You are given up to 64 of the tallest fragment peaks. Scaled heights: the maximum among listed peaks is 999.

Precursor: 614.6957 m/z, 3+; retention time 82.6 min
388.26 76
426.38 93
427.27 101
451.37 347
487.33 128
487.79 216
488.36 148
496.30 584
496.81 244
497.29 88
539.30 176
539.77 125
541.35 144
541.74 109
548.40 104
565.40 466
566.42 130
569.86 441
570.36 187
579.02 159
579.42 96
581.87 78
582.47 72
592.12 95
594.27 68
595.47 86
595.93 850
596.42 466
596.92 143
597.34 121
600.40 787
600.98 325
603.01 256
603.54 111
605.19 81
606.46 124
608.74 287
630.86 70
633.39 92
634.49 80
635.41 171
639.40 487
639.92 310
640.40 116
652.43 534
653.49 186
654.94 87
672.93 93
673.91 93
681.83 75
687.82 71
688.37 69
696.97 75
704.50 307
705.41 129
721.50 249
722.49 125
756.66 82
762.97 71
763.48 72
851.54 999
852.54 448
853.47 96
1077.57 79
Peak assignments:
y(1): 451.37
y(2): 565.40
y(3): 652.43
y(6)++: 496.30
y(7)++: 569.86
b(3): 633.39
b(4): 704.50
b(5): 851.54
b(5)++: 426.38
b(7): 1077.57
b(7)++: 539.30
b(8)++: 595.93
b(9)++: 639.40
y(2)-NH3: 548.40
y(3)-NH3: 635.41
p-H2O+++: 608.74
y(2) isotope: 566.42
y(3) isotope: 653.49
b(5) isotope: 852.54
Interpretation: (+304.21)-QSIAFPELSNK(+304.21) - 0.99
Monoisotopic mass: 1841.0544 Da | Precursor mass error: +5.9 ppm | Share of listed intensity explained: 51% | Specificity: one end was not made by the enzyme

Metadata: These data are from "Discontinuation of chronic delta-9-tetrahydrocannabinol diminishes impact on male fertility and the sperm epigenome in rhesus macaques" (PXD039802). The sample analysed here came from Macaca mulatta. Conditions of this sample: run type: fraction series; material: seminal fluid; mixed conditions: pre-THC, moderate THC, heavy THC and post-discontinuation samples plus pooled reference. The digestion used trypsin. Source instrument: Orbitrap Fusion. Low-resolution MS/MS; allow 0.5 m/z on fragment masses.